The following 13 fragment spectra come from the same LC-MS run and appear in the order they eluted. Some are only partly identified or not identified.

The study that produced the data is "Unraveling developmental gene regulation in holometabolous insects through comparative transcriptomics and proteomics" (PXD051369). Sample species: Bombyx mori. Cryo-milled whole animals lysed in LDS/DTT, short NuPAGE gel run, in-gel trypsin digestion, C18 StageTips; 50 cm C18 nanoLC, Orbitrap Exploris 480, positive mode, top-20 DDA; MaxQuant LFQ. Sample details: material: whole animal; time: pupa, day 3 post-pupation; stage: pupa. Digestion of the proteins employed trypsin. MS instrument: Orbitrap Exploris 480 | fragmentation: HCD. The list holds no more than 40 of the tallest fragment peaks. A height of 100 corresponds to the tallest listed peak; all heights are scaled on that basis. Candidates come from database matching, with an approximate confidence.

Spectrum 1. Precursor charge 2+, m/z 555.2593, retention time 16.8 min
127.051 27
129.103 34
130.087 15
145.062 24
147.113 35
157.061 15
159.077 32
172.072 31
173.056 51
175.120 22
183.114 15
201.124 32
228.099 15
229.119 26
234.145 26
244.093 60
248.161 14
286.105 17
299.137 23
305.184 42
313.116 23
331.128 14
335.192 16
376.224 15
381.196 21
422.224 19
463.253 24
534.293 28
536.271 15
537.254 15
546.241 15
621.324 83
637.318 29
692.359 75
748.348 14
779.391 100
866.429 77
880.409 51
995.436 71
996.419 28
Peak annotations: y1 +K (147.113), y2 +T (248.161), y3 +S (335.192), y4 +S (422.224), y5 +N (536.271), y6 +T (637.318), y8 +DQ (880.409), y9 +D (995.436), b2 +ID (229.119), y1-H2O (129.103), y1-NH3 (130.087), y7-NH3 (748.348), a2 (201.124), precursor-NH3++ (546.241)
Ranking:
- IDDQTNSSTK selected as M+1 [99%]
Intensity explained: 30%
Bond coverage: 8 of 9

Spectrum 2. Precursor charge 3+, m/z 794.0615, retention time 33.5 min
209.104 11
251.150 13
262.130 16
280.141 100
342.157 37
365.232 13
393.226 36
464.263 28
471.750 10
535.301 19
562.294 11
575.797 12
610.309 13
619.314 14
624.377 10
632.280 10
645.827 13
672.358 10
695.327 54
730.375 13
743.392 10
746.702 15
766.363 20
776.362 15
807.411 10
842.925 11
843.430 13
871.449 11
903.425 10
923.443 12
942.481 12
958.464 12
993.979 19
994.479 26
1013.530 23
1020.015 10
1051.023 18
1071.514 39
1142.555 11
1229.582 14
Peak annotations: y2 +HW (342.157), y5 +PQQ (695.327), y6 +A (766.363), y7 +H (903.425), y9 +PA (1071.514), y10 +A (1142.555), y11 +S (1229.582), y18++ (958.464), y19++ +A (993.979), b3 +AAH (280.141), b4 +L (393.226), b5 +A (464.263), b6 +A (535.301), b7 +H (672.358), b8 +A (743.392), b9 +Q (871.449), b10++ +A (471.750), b11 +A (1013.530), b12++ +H (575.797), b13++ +S (619.314), b17++ (807.411), b18++ +A (842.925), b3-H2O (262.130), b13-H2O++ (610.309), b14-H2O++ (645.827), a4 (365.232), int(AH) (209.104), int(HL) (251.150), b18++ M+1 (843.430), y19++ M+1 (994.479)
Ranking:
- AAHLAAHAQAAHSAPAHAPQQHW selected as M+1 [99%]
Intensity explained: 83%
Bond coverage: 16 of 22

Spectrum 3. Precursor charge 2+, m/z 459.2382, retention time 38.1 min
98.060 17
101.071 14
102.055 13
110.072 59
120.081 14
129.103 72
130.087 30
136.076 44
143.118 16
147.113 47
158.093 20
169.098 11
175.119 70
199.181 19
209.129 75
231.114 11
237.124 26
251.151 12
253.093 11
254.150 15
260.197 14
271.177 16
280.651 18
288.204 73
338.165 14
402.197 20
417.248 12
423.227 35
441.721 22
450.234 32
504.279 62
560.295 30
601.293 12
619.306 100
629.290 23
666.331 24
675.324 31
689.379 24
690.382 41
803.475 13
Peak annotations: y1 +R (175.119), y4 +HFT (560.295), y4++ (280.651), y5 +D (675.324), y5++ (338.165), y1-NH3 (158.093), a2 (101.071), immonium H (110.072), immonium F (120.081)
Ranking:
- AGLDHFTR selected as M+1 [85%]
Intensity explained: 22%
Bond coverage: 3 of 7

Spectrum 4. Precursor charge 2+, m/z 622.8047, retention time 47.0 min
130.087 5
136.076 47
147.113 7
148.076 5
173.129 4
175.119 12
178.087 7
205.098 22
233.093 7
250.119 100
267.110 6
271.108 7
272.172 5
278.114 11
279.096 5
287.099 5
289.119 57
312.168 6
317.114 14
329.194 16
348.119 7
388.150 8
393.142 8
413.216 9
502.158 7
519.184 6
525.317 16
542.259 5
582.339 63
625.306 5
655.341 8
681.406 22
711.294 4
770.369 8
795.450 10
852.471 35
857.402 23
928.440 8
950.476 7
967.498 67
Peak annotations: y1 +R (175.119), y2 +P (272.172), y3 +G (329.194), y5 +PV (525.317), y6 +G (582.339), y7 +V (681.406), y8 +N (795.450), y9 +G (852.471), y10 +D (967.498), b2 +(cam)-GY (278.114), b3 +D (393.142), y3-NH3 (312.168), y10-NH3 (950.476), a2 (250.119), int(YD) (279.096), int(DGN) (287.099), immonium Y (136.076)
Ranking:
- (cam)-GYDGNVGPVGPR [65%]

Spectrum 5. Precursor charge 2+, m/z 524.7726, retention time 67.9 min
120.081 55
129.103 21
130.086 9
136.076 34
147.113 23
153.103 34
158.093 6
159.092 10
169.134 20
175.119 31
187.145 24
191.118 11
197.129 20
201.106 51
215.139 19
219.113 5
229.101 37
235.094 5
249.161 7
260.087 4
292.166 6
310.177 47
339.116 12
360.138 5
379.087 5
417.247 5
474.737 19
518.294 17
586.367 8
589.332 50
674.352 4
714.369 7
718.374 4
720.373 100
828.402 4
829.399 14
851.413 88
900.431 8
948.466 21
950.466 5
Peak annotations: y1 +R (175.119), y3 +LE (417.247), y4 +T (518.294), y5 +A (589.332), y6 +M (720.373), y7 +M (851.413), y8 +P (948.466), y8++ (474.737), b2 +VP (197.129), y1-NH3 (158.093), a2 (169.134), int(TL-CO) (187.145), int(PM-CO) (201.106), int(TL) (215.139), int(PM) (229.101)
Ranking:
- VPMMATLER selected as M+1 [99%]
Intensity explained: 59%
Bond coverage: 7 of 8

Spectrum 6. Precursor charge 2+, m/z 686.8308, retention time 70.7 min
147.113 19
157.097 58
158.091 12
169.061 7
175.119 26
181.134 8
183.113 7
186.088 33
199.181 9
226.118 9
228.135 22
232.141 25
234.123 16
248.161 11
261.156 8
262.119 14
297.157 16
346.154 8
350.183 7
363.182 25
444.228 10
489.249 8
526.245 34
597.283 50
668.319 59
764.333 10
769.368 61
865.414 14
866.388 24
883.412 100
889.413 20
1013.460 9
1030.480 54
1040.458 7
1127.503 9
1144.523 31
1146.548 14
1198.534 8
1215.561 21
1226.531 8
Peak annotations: y1 +R (175.119), y2 +G (232.141), y3 +M (363.182), y4 +Y (526.245), y5 +A (597.283), y6 +A (668.319), y7 +T (769.368), y8 +N (883.412), y9 +F (1030.480), y10 +N (1144.523), y11 +A (1215.561), b2 +GV (157.097), b3 +A (228.135), b5 +NF (489.249), y1-NH3 (158.091), y3-NH3 (346.154), y8-NH3 (866.388), y9-NH3 (1013.460), y10-NH3 (1127.503), y11-NH3 (1198.534), int(AN) (186.088), int(NF-CO) (234.123), int(NF) (262.119)
Ranking:
- GVANFNTAAYMGR selected as M+1 [99%]
Intensity explained: 79%
Bond coverage: 11 of 12

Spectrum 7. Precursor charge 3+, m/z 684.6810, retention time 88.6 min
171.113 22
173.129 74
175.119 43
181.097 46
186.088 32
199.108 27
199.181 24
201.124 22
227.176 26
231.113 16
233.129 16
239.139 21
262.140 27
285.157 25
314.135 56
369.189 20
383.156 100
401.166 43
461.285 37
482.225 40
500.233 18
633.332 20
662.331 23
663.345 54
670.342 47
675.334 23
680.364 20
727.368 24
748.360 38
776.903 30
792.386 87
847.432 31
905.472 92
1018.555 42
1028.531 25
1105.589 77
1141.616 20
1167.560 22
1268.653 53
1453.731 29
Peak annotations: y1 +R (175.119), y4 +GTK (461.285), y6 +SD (663.345), y7 +E (792.386), y8 +L (905.472), y9 +L (1018.555), y10 +S (1105.589), y11 +Y (1268.653), y13 +GQ (1453.731), y13++ (727.368), y14++ +V (776.903), b2 +(ac)-VG (199.108), b3 +D (314.135), b4 +S (401.166), b5 +V (500.233), b2-H2O (181.097), b4-H2O (383.156), b5-H2O (482.225), a2 (171.113), int(SL-CO) (173.129), int(GQ) (186.088), int(LL-CO) (199.181), int(SL) (201.124), int(LL) (227.176), int(VGQ) (285.157)
Ranking:
- (ac)-VGDSVVGQYSLLESDGTKR [90%]
Intensity explained: 75%
Bond coverage: 13 of 18

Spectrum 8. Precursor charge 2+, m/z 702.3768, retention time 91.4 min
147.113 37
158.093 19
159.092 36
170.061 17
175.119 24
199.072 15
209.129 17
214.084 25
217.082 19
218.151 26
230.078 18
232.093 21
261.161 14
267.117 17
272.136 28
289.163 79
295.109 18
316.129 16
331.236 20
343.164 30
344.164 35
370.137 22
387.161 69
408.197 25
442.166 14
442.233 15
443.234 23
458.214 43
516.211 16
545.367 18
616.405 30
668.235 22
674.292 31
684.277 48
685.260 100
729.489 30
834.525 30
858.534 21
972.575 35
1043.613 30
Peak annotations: y1 +K (147.113), y2 +A (218.151), y3 +L (331.236), y5 +TL (545.367), y6 +A (616.405), y7 +L (729.489), y8 +E (858.534), y9 +N (972.575), y10 +A (1043.613), b3 +SGS (232.093), b3-H2O (214.084)
Ranking:
- SGSEANELATLLAK [99%]
Intensity explained: 25%
Bond coverage: 10 of 13

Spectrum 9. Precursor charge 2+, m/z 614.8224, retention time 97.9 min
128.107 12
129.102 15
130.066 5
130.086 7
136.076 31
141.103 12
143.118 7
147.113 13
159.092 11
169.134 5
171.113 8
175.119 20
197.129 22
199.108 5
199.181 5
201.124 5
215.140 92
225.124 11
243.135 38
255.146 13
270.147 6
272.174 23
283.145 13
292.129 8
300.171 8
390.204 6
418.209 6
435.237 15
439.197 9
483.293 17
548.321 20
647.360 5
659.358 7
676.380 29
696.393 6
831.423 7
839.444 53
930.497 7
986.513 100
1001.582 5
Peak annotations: y1 +R (175.119), y2 +P (272.174), y3 +Y (435.237), y4 +I (548.321), y5 +Q (676.380), y6 +Y (839.444), y7 +F (986.513), b2 +(ac)-TV (243.135), b3 +F (390.204), y2-NH3 (255.146), y3-NH3 (418.209), y5-NH3 (659.358), b2-H2O (225.124), a2 (215.140), int(YQ) (292.129), int(FYQ) (439.197), immonium Y (136.076)
Ranking:
- (ac)-TVFYQIYPR [85%]
Intensity explained: 70%
Bond coverage: 7 of 8

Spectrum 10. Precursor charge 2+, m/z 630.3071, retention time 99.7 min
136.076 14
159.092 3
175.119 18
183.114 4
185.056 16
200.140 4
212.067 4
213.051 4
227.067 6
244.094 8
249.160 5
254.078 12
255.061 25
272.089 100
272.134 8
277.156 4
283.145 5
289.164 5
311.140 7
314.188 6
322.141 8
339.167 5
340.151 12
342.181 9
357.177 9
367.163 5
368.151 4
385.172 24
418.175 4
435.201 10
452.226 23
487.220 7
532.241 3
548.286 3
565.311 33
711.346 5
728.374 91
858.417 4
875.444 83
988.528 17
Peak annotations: y1 +R (175.119), y2 +N (289.164), y3 +Y (452.226), y4 +I (565.311), y5 +Y (728.374), y6 +F (875.444), y7 +L (988.528), b2 +(ac)-DN (272.089), b3 +L (385.172), b4 +F (532.241), y2-NH3 (272.134), y3-NH3 (435.201), y4-NH3 (548.286), y5-NH3 (711.346), y6-NH3 (858.417), b2-H2O (254.078), b2-NH3 (255.061), b3-H2O (367.163), a2 (244.094), a3 (357.177), int(YI-CO) (249.160), int(YI) (277.156), int(FY-CO) (283.145), int(FY) (311.140), immonium Y (136.076)
Ranking:
- (ac)-DNLFYIYNR [75%]

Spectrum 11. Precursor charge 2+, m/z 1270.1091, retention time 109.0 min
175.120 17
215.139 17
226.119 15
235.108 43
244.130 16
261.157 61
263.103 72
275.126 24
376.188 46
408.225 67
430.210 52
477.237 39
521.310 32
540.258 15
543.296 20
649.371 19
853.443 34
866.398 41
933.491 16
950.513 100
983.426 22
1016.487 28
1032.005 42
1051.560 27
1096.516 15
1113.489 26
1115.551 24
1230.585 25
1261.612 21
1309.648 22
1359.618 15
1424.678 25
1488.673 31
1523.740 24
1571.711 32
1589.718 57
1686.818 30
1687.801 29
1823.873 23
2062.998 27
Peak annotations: y2 +NK (261.157), y3 +F (408.225), y4 +I (521.310), y5 +Q (649.371), y8 +PGF (950.513), y9 +T (1051.560), y11 +EE (1309.648), y12 +D (1424.678), y13 +V (1523.740), y14 +Y (1686.818), y15 +H (1823.873), y18 +PAA (2062.998), y18++ (1032.005), b2 +DF (263.103), b3 +L (376.188), b4 +T (477.237), b9 (1016.487), b10 +V (1115.551), b11 +D (1230.585), b12 +E (1359.618), b13 +E (1488.673), b14 +T (1589.718), y2-NH3 (244.130), y8-NH3 (933.491), b14-H2O (1571.711), a2 (235.108), precursor-NH3++ (1261.612), int(LT) (215.139), int(PGFQ) (430.210), int(PAAHY) (540.258), int(PGFQI) (543.296)
Ranking:
- DFLTPAAHYVDEETPGFQIFNK [75%]

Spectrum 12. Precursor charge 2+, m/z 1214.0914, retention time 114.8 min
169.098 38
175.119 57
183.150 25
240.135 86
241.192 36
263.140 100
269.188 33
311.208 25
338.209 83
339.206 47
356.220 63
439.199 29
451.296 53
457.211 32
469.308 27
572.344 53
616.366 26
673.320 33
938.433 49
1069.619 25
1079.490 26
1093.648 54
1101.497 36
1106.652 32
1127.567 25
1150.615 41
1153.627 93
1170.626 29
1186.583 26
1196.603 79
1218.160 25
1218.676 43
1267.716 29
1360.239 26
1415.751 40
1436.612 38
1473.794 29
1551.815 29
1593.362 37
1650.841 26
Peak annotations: y5 (673.320), y8 +NYE (1079.490), b2 +(ac)-IL (269.188), b3 +S (356.220), b4 +L (469.308), b5 +F (616.366), y18-H2O++ (1127.567), b3-H2O (338.209), b4-H2O (451.296), a2 (241.192)
Ranking:
- (ac)-ILSLFYNVNEINYEAEYYK [40%]

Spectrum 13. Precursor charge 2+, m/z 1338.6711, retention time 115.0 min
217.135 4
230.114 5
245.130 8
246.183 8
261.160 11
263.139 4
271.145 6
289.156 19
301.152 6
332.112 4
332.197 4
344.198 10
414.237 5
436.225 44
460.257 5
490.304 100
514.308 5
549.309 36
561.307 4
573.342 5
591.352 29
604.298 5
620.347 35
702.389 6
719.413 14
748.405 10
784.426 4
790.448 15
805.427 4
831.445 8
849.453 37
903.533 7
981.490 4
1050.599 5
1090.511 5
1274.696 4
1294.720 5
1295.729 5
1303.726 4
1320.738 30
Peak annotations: y9 (1090.511), b5 (604.298)
Ranking:
- (ac)-YADLVISLLAQELDPSEVC(cam)EELK [25%]
- YADLVISLLAQELDPSEVC(cam)EELK(ac) [10%]
- FFNLFERDSDSLIRSTLVM(ox)QNK [5%]